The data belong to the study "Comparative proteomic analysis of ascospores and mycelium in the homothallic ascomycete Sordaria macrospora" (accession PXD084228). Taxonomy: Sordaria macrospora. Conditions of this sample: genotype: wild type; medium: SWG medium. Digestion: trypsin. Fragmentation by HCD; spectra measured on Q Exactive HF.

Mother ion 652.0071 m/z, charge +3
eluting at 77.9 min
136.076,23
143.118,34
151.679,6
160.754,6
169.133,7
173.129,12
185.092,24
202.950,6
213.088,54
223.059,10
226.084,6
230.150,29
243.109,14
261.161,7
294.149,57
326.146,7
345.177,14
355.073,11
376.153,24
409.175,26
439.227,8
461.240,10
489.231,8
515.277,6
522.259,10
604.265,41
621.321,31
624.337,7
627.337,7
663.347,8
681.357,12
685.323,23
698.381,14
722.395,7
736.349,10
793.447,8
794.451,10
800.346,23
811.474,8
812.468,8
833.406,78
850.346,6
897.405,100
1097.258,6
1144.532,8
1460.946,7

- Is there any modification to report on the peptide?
  Yes: oxidation on M16.

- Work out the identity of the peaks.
  294.15 → y2 +M(+15.99)K
409.18 → y3 +D
522.26 → y4 +L
685.32 → y5 +Y
800.35 → y6 +D
897.41 → y7 +P
627.34 → b6
698.38 → b7 +A
811.47 → b8 +L
230.15 → y2-CH4SO
345.18 → y3-CH4SO
621.32 → y5-CH4SO
736.35 → y6-CH4SO
833.41 → y7-CH4SO
681.36 → b7-NH3
793.45 → b8-H2O
794.45 → b8-NH3
143.12 → a2
185.09 → int. PD-CO
213.09 → int. PD
243.11 → int. NQ
261.16 → int. LF
376.15 → int. PDY
489.23 → int. PDYL
604.27 → int. PDYLD
136.08 → immonium Y

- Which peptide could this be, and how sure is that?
  1. GINQTLALFVPDYLDM(+15.99)K	confident, 99%

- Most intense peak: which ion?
  You are looking at y7 at m/z 897.405, which corresponds to the last 7 residues (PDYLDMK), charge 1+.

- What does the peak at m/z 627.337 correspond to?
  The ion at m/z 627.337 is b6, corresponding to the first 6 residues (GINQTL), charge 1+.

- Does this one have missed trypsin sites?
  Missed sites: 0.